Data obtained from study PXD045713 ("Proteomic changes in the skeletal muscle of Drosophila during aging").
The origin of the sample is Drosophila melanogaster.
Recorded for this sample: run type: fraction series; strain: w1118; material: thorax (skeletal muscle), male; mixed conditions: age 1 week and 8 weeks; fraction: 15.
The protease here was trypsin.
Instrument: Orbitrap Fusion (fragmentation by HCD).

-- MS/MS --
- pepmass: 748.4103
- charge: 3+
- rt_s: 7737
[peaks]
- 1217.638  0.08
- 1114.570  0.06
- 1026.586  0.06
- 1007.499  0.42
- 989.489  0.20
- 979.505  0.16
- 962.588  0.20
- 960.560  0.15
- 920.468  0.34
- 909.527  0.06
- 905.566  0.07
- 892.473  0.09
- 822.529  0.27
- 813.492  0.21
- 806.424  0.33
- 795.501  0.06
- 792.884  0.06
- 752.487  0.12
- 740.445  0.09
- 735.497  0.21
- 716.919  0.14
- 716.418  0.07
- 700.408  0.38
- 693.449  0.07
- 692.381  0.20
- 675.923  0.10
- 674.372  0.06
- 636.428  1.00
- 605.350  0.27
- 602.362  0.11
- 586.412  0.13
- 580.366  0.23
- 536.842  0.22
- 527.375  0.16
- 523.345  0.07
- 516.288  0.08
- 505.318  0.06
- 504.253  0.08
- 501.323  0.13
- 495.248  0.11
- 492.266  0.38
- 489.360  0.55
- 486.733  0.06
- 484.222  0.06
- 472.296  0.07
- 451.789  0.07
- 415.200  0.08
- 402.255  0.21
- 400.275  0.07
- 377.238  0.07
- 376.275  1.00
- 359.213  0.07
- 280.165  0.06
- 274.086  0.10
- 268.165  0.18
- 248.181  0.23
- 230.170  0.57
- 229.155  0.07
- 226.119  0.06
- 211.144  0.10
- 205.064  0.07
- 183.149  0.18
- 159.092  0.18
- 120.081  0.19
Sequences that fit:
1. (tmt)-FDLSNNSPLGM(ox)SVFLK(tmt): 0.99
PTMs: a TMT 6/10/11-plex tag on the N-terminus, oxidation on M11 and a TMT 6/10/11-plex tag on K16
Intensity explained: 63%
Precursor neutral mass: 2242.209 Da
Order taken from the database: P8-L9, G10-M11
Ion assignments: imm. F at 120.08, int. PL-28 at 183.15, int. GM(ox) at 205.06, int. PL at 211.14, cleaved tag at 230.17, int. PLG at 268.17, y1 at 376.28, b1 at 377.24, int. PLGM(ox) at 415.20, y2 at 489.36, b2 at 492.27, b3 at 605.35, y3 at 636.43, b4-18 at 674.37, b4 at 692.38, y4 at 735.50, b5 at 806.42, y5 at 822.53, a6 at 892.47, y6-64 at 905.57, b6 at 920.47, y7-64 at 962.59, a7 at 979.51, b7-18 at 989.49, b7 at 1007.50, y7 at 1026.59, b9 at 1217.64